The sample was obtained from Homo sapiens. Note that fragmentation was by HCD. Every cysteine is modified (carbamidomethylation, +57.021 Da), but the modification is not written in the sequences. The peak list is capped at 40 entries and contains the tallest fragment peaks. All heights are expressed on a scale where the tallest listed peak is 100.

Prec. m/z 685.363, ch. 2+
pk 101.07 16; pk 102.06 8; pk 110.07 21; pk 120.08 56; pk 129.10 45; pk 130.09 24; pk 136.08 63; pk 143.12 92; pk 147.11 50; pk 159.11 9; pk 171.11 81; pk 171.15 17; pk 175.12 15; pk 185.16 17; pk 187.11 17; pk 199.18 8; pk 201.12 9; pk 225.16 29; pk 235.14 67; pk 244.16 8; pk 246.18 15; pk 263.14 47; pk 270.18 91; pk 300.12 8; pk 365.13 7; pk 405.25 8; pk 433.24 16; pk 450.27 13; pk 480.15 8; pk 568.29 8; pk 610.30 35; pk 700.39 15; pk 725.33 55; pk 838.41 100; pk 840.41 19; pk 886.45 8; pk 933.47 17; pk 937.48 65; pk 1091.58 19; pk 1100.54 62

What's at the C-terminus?
Lysine (K)

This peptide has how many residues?
12 residues.

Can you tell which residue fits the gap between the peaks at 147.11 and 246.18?
A gap of 99.07 fits valine (V), residue mass 99.07.

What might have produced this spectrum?
  GIVYVIDCGFVK - 0.99

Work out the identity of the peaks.
imm(F) at 120.08; y1-H2O at 129.10; y1-NH3 at 130.09; imm(Y) at 136.08; a2 at 143.12; y1 at 147.11; b2 at 171.11; internal-VY-CO at 235.14; y2 at 246.18; internal-VY at 263.14; b3 at 270.18; internal-CGF at 365.13; a4 at 405.25; b4 at 433.24; y4 at 450.27; internal-DCGF at 480.15; y5 at 610.30; y6 at 725.33; y7 at 838.41; y8 at 937.48; y9 at 1100.54